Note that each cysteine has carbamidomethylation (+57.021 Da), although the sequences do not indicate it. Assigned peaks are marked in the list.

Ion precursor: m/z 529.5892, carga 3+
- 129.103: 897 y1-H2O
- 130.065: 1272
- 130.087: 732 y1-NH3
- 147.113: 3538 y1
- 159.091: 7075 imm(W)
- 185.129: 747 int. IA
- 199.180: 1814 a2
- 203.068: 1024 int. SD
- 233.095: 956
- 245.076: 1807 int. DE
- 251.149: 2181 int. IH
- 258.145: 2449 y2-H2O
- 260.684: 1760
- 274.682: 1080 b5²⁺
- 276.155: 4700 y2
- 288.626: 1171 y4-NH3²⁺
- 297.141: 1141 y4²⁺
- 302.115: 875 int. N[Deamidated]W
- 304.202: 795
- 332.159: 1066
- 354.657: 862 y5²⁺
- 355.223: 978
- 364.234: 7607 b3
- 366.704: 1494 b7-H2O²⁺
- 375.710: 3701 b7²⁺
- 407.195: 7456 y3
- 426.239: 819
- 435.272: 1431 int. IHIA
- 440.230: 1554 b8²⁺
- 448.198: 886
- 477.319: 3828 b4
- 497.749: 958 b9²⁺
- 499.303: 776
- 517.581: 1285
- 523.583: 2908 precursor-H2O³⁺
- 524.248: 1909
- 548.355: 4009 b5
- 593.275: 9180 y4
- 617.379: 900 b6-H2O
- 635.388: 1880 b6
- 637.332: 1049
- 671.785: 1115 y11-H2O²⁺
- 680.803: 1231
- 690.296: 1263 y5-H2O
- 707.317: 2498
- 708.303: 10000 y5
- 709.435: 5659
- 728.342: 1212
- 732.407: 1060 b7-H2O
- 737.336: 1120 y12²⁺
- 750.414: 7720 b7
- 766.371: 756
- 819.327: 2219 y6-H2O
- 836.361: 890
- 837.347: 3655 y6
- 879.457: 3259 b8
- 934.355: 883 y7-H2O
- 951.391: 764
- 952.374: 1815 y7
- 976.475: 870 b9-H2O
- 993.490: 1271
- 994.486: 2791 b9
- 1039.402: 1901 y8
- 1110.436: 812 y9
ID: IIHIASDEN[Deamidated]WMEK (very strong, 99%)
Mods: deamidation on N9; Elemental formula: C70H107N17O23S; Theoretical neutral mass: 1585.7446 Da; Precursor mass error: +0.7 ppm; Share of listed intensity explained: 81%; Backbone bonds with an ion: 11 of 12; Organism: Schizosaccharomyces pombe; Precursor neutral mass: 1585.746 Da; Residues whose order the peaks leave open: I2-H3

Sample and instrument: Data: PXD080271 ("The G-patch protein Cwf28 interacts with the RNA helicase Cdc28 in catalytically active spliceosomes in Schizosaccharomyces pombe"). The specimen is from Schizosaccharomyces pombe. Tandem affinity purification of Cwf28-TAP complexes; DTT reduction, iodoacetamide alkylation, overnight trypsin digestion, C18 microtip cleanup; nanoLC C18 60-min gradient on Orbitrap Elite, DDA Top15 HCD; technical duplicates; MaxQuant iBAQ. Recorded for this sample: strain: h- cwf28-TAP::KanMX4; genotype: Cwf28 C-terminally TAP-tagged; material: tandem affinity purification eluate from cells; treatment: bait: Cwf28-TAP; medium: YE + 5S, 32 °C; extract: tandem affinity purification, tryptic digest. Proteins were digested with trypsin. Spectra from LTQ Orbitrap Elite, fragmentation method HCD.